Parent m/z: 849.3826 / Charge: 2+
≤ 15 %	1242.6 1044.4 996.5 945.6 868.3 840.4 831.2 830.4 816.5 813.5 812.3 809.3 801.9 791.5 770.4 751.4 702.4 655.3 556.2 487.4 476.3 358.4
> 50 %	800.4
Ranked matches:
- (+229.16)-QES(+79.97)VDQPEETAR (0.99)
Molecular formula: C63[13C]4H110N18[15N]O30P
Matched intensity: 85%
Cleavages seen: 5 of 11
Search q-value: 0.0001
Source protein: Spectrin beta chain (Sptbn4, Q8VIE5)
Protein positions: 2248-2259
Species: Mus musculus
Peaks accounted for: 476.3 is y4, 487.4 is b2, 556.2 is b3-H3PO4, 655.3 is b4-H3PO4, 702.4 is y6, 770.4 is b5-H3PO4, 800.4 is p-H3PO4²⁺, 830.4 is y7, 831.2 is y7 13C, 868.3 is b5, 996.5 is b6, 1044.4 is y9, 1242.6 is y11-H3PO4

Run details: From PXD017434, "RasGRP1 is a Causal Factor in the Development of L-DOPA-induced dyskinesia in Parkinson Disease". The sample was prepared from Mus musculus. The study asks how striatal RasGRP1 contributes to L-DOPA-induced dyskinesia in a 6-hydroxydopamine lesioned mouse model of Parkinson disease. Striatum from wild type and RasGRP1 knockout mice treated with L-DOPA was analysed by TMT-labelled phosphoproteomics, with both genotypes multiplexed in each plex. The sample: material: striatum; treatment: L-DOPA; extract: phosphopeptide enrichment (Fe-NTA). The digesting enzyme was trypsin. Run on Orbitrap Fusion, fragmented with CID. Low-resolution MS/MS; allow 0.5 m/z on fragment masses.